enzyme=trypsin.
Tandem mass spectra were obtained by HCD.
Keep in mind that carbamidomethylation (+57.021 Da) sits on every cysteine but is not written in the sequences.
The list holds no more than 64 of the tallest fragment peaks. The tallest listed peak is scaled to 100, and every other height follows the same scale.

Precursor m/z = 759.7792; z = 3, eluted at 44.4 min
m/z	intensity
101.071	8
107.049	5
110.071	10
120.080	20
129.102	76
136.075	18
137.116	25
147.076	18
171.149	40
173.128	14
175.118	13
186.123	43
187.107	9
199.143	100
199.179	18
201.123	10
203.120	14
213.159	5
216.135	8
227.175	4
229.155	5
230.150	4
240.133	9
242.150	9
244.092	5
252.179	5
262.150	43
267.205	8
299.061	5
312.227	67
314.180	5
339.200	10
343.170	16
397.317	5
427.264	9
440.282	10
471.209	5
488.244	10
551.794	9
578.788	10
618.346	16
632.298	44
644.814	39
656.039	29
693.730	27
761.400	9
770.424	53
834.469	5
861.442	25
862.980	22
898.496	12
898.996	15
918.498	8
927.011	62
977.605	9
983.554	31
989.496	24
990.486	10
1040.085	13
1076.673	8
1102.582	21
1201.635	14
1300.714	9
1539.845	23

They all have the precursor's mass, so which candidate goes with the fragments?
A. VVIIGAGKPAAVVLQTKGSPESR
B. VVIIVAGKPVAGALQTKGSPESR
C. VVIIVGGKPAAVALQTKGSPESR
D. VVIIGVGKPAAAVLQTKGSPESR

A fits best. The number of matched b and y ions is 22 for A, 13 for B, 13 for C and 16 for D.

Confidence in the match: 99%
Assigned peaks: 199.143: b_2; 312.227: b_3; 927.011: y_19²⁺; 770.424: y_15²⁺; 632.298: y_6; 186.123: internal-GK; 262.150: y_2; 171.149: a_2; 983.554: y_20²⁺; 656.039: y_20³⁺; 693.730: y_21³⁺; 861.442: y_8; 989.496: y_9; 1539.845: y_15; 862.980: y_17²⁺; 1102.582: y_10; 199.179: internal-II-CO; 898.996: y_18²⁺ M+1; 1201.635: y_11; 1040.085: y_21²⁺; 175.118: y_1; 898.496: y_18²⁺; 440.282: internal-VVLQ; 488.244: y_4; 339.200: internal-PAAV; 977.605: b_11; 242.150: internal-LQ; 240.133: internal-PAA; 551.794: y_10²⁺; 1300.714: y_12; 918.498: y_19-NH3²⁺; 1076.673: b_12; 101.071: Imm-Q; 314.180: internal-GAGK; 834.469: y_16²⁺; 213.159: internal-VI; 230.150: internal-TK; 227.175: internal-II